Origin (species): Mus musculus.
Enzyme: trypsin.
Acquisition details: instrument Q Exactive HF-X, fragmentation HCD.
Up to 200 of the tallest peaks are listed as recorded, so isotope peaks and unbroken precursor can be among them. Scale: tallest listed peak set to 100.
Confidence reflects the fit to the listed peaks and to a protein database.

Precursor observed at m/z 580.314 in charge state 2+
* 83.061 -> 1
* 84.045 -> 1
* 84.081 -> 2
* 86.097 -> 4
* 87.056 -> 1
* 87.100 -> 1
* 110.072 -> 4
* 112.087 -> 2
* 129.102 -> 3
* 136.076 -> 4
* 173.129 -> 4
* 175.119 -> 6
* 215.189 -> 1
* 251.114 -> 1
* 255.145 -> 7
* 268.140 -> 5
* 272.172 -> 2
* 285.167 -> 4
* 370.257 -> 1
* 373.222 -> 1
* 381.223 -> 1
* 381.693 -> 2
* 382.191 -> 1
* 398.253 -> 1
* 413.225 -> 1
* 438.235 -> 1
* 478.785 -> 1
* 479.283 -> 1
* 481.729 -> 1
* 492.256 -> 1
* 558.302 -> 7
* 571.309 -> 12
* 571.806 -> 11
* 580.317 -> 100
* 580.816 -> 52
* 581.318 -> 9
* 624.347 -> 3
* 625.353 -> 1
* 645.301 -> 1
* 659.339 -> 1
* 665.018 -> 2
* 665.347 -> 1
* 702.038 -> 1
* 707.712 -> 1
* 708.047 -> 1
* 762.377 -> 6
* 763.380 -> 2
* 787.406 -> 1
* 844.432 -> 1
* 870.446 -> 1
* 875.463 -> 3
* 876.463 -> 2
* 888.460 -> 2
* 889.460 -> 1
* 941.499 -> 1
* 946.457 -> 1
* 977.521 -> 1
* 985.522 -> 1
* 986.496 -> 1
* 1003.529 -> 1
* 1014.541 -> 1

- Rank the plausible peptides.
  RLSSTGGQTPR - almost certain, 99%

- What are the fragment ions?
  parent++	580.317
parent++ iso1	580.816
parent-H2O++	571.309
parent-H2O++ iso1	571.806
parent++ iso2	581.318
y2-NH3+	255.145
y5+	558.302
y1+	175.119
imm. L/I	86.097
y2+	272.172
b9+	888.460
imm. R-NH3	112.087
imm. Q-NH3	84.045
b9+ iso1	889.460
b8+	787.406
y3+	373.222
b9-H2O+	870.446
b7+	659.339
y10+	1003.529
y10-NH3+	986.496
b10+	985.522
imm. L/I iso1	87.100

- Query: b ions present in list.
  b7, b8, b9 and b10.